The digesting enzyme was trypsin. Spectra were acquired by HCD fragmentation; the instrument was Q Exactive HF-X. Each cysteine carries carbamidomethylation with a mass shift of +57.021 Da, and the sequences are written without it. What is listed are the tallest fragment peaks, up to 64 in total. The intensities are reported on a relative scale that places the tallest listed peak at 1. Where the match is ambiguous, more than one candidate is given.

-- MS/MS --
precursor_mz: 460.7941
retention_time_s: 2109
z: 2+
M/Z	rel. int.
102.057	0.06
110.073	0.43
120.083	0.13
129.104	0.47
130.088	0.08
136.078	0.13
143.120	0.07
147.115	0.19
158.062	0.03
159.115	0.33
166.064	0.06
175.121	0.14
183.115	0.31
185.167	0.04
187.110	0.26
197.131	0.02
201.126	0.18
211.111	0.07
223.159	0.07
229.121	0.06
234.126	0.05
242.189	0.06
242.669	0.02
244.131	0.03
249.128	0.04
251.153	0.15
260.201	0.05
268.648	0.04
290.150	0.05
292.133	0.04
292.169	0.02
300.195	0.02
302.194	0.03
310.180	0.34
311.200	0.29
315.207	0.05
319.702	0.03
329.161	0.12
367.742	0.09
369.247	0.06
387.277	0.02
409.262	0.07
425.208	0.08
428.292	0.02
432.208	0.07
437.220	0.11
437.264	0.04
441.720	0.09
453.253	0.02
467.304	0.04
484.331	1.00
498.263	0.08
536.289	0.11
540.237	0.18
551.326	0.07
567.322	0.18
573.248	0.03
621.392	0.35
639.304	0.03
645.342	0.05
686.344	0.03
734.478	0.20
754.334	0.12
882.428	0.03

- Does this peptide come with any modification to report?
  No modifications to list.

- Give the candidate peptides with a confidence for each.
  SVIHPVLR (firm, 98%)

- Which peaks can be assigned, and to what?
  imm(H) = 110.073; a2 = 159.115; y1 = 175.121; b2 = 187.110; int(PV) = 197.131; int(IH-CO) = 223.159; y4 2+ = 242.669; int(IH) = 251.153; b3 = 300.195; y5 2+ = 311.200; y6 2+ = 367.742; y3 = 387.277; y4-NH3 = 467.304; y4 = 484.331; y5 = 621.392; y6 = 734.478

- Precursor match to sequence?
  +14.4 ppm, based on a calculated m/z of 460.7874.

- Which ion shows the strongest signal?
  Identity of m/z 484.331: y4 - the last 4 residues (PVLR), charge 1+.

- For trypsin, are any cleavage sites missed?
  None present.

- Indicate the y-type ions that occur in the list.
  y1, y3, y4, y5 and y6.